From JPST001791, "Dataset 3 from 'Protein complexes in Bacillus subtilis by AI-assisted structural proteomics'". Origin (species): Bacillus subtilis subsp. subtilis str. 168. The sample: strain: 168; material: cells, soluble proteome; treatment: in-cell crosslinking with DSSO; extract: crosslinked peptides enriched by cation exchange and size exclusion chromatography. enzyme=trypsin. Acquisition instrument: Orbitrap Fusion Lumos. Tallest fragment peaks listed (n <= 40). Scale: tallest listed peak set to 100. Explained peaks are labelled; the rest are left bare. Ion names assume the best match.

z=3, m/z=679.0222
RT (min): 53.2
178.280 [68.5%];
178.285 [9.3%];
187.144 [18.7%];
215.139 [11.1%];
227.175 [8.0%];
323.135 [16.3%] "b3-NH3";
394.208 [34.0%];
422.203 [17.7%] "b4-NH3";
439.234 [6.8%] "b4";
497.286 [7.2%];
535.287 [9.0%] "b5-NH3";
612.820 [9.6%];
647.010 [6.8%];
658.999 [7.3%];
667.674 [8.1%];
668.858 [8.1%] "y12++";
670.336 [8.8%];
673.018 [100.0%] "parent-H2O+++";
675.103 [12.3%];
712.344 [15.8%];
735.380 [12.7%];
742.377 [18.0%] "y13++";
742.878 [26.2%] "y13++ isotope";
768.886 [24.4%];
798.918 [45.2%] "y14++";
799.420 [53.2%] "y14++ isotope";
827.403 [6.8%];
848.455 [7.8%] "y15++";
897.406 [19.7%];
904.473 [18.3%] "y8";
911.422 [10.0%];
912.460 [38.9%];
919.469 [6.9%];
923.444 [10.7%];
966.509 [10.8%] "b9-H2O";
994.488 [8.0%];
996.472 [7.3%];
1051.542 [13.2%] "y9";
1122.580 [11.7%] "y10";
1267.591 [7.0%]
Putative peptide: QPNVIM(ox)LTAFGQEDVTKK [strong]
Elemental formula: C89H147N23O29S
Monoisotopic mass: 2034.0456 Da
Matched intensity: 49%
Bond coverage: 7 of 17
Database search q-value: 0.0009
Protein match: Stage 0 sporulation protein A (spo0A, P06534)
Protein positions: 79-96
Measured neutral mass: 2034.045 Da
Residues whose order the peaks leave open: Q1-N3, L7-T8, G11-K18